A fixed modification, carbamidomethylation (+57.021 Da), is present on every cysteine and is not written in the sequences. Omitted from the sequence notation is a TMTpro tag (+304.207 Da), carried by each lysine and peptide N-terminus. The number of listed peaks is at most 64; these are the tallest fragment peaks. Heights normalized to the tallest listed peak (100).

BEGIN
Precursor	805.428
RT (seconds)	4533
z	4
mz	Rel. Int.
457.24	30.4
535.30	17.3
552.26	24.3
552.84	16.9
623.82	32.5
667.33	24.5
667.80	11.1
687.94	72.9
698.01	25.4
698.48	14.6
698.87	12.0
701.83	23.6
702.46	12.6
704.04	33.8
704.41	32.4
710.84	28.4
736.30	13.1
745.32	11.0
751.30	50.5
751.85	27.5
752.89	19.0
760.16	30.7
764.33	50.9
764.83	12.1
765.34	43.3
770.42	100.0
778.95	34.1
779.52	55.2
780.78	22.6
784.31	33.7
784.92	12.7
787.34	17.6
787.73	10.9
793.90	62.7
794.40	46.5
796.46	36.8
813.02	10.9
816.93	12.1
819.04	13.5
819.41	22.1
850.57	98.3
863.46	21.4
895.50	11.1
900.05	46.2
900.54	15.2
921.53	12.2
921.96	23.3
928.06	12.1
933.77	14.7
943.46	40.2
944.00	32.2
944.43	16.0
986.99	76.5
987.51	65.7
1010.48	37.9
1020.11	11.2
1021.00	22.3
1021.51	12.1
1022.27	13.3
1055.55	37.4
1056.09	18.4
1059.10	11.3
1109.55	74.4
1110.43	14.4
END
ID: DDGGDVFVHSSVLPDGVDTLKPGQR
How sure: very strong, 99%
Calculated mass: 3217.6865 Da | Intensity explained: 40% | Bonds covered: 11 of 24 | Protein: Cold shock protein CspC (KY5_3628c, A0A291QAW4) | Location: 21-45 | Organism: Streptomyces formicae | Neutral mass: 3217.683 Da
Peak assignments: [(457.24, "y4"), (535.30, "b2"), (623.82, "b9²⁺"), (667.33, "b10²⁺"), (704.41, "y17³⁺"), (710.84, "b11²⁺"), (764.33, "b5"), (793.90, "y12²⁺"), (816.93, "b13²⁺"), (819.41, "y20³⁺"), (850.57, "y13²⁺"), (863.46, "b6"), (900.05, "y14²⁺"), (943.46, "y15²⁺"), (986.99, "y16²⁺"), (1010.48, "b7"), (1055.55, "y17²⁺"), (1109.55, "b8"), (1110.43, "b8 M+1")]

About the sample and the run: Derived from Streptomyces formicae. Experimental condition: material: whole-cell biomass; medium: SFM agar; time: 5 days growth. The proteins had been digested by trypsin. The instrument was Orbitrap Eclipse, and the fragmentation method was CID. Fragment masses are of low resolution, good to about 0.5 m/z.